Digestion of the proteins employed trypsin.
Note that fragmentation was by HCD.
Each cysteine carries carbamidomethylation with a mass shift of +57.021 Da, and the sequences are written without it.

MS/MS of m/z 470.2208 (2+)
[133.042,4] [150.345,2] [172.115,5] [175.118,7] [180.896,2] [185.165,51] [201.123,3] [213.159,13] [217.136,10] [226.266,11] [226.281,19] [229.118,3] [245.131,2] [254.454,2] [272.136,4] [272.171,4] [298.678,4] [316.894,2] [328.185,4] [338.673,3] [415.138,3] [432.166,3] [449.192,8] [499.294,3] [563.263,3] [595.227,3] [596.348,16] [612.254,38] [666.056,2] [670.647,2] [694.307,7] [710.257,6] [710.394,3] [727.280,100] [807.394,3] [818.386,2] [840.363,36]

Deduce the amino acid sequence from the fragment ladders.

With m/z 470.2208 and charge 2+, the precursor has a neutral mass of 938.427 Da.

y-ion ladder, read starting at the C-terminus, from H2O plus a proton (19.018):
y1 175.118: +156.100 = R
y3 449.192: +274.074 = possibly C(+57.02) + N
y4 612.254: +163.062 = Y
y5 727.280: +115.026 = D
y6 840.363: +113.083 = L/I
Spacing between the final y ion and MH+: 99.07 = V

The b series is read from the N-terminus and starts from a proton (1.007):
b2 213.159: +212.152 = possibly L/I + V
b3 328.185: +115.026 = D

The steps fix VLDY<274.074>R, where a mass stands for residues that they leave open. L is written for L/I.

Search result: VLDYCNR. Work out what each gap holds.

Gap 274.074 -> C[Carbamidomethyl]N (274.074)
The whole peptide comes to 938.428 Da, against 938.427 measured.

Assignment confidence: 99%
Labelled peaks: {"immonium C(cam)": 133.042, "y1": 175.118, "a2": 185.165, "LD-CO internal": 201.123, "b2": 213.159, "LD internal": 229.118, "y2-NH3": 272.136, "b3": 328.185, "y3-NH3": 432.166, "y3": 449.192, "y4-NH3": 595.227, "y4": 612.254, "y5-NH3": 710.257, "y5": 727.280, "y6": 840.363}